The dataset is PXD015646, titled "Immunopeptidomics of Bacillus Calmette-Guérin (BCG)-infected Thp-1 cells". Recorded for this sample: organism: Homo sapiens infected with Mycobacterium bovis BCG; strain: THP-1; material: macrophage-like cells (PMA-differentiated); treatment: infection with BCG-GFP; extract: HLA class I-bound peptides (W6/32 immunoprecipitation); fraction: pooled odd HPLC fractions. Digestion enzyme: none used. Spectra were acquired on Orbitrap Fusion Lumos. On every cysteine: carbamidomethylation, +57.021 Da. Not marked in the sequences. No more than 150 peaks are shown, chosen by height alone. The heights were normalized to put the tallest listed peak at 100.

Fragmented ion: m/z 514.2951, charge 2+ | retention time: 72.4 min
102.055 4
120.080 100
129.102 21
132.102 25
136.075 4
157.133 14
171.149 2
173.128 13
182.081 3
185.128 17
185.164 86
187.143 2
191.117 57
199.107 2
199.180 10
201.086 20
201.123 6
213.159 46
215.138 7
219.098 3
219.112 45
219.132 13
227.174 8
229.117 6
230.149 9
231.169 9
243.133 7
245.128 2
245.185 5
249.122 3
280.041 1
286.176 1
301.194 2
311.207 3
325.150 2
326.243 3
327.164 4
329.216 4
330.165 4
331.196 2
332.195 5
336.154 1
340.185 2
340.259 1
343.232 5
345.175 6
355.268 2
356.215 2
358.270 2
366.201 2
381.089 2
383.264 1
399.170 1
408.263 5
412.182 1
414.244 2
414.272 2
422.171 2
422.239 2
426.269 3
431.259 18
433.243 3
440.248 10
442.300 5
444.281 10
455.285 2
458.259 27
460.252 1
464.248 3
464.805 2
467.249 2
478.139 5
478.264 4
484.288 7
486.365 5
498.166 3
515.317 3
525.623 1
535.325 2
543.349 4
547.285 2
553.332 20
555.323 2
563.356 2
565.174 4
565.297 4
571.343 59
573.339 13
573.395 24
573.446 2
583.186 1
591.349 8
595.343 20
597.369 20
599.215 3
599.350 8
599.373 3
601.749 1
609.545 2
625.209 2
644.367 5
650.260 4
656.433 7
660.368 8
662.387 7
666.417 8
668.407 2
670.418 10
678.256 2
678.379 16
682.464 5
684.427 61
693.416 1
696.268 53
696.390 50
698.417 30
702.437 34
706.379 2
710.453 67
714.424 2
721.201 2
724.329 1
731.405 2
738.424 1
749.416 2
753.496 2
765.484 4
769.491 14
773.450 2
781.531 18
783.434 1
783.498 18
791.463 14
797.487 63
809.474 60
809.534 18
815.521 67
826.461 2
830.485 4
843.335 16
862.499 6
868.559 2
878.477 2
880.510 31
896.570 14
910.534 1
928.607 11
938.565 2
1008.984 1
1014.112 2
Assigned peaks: y1 = 132.102, y2 = 219.132, y3 = 366.201, y4 = 467.249, y5 = 595.343, y6 = 696.390, y7 = 809.474, y8 = 880.510, b2 = 219.112, b3 = 332.195, b4 = 433.243, b6 = 662.387, y2-18 = 201.123, y6-18 = 678.379, y6-17^2+ = 340.185, y7-18 = 791.463, y8-18 = 862.499, b8-18 = 878.477, a2 = 191.117, int ALT = 286.176, int TKT = 331.196, int TFS = 336.154, int LTK = 343.232, int ALTK = 414.272, int LTKT = 444.281, int KTFS = 464.248, int TKTF = 478.264, Imm-F = 120.080
Suggested sequence: FALTKTFSL
Posterior probability: 99%
Could also be: n/a
PTMs: none; Calculated mass: 1026.5750 Da; Precursor mass error: +0.6 ppm; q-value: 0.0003; Stretches of unproven order: none
Probable second peptide in the scan: VLLESKILL, charge 2, m/z 514.34; its peaks: b2 = 213.159, y2 = 245.185, b3 = 326.243, y3 = 358.270, b4 = 455.285, y4 = 486.365, y5 = 573.395, y6 = 702.437, b7 = 783.498, y7 = 815.521, y8 = 928.607